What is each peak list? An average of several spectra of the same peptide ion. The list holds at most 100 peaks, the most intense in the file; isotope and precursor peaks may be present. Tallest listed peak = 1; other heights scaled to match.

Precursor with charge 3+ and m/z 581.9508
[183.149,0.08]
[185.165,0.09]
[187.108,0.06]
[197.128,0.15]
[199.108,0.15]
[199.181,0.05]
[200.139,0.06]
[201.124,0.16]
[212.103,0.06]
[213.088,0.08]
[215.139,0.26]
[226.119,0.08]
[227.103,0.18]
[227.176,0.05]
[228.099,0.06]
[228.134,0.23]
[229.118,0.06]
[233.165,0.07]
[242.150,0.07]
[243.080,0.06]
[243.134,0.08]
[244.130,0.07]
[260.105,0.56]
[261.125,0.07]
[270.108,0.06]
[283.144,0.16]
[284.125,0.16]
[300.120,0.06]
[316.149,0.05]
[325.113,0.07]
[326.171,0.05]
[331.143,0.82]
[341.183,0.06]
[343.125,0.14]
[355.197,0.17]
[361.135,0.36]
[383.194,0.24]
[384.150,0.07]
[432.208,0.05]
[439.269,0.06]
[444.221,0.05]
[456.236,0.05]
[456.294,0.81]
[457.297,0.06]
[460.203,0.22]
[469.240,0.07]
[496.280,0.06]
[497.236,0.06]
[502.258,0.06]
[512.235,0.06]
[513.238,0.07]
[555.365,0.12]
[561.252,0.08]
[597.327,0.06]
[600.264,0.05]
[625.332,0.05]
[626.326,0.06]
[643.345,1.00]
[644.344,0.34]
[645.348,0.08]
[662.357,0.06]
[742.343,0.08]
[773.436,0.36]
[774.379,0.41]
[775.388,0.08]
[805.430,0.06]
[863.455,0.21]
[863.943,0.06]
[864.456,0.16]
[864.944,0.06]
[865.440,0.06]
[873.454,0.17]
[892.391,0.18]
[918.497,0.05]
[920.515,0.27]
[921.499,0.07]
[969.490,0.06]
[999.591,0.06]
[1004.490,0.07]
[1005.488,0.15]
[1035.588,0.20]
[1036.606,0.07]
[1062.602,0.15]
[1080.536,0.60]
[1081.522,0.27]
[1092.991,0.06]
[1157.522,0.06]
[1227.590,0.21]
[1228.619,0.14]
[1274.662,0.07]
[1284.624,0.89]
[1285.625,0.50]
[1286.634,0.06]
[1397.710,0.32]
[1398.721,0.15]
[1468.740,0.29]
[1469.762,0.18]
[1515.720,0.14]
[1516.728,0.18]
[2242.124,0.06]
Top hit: M[Oxidation]QALGFC[Carbamidomethyl]FSMVPAIR - 0.60; MQALGFC[Carbamidomethyl]FSM[Oxidation]VPAIR - 0.35
The peaks do not settle the modification site.
Annotated peaks (first sequence):
y4: 456.294
y5: 555.365
y7: 773.436
y8: 920.515
y9: 1080.536
y10: 1227.590
y11: 1284.624
y12: 1397.710
y13: 1468.740
y4-NH3: 439.269
b2-CH4SO: 212.103
b3-CH4SO: 283.144
int ALG: 242.150
y4 isotope: 457.297
y9 isotope: 1081.522
y11 isotope: 1285.625
y11 2nd isotope: 1286.634
y12 isotope: 1398.721
y13 isotope: 1469.762

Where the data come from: Source organism: Escherichia coli. How were the ions fragmented? By HCD.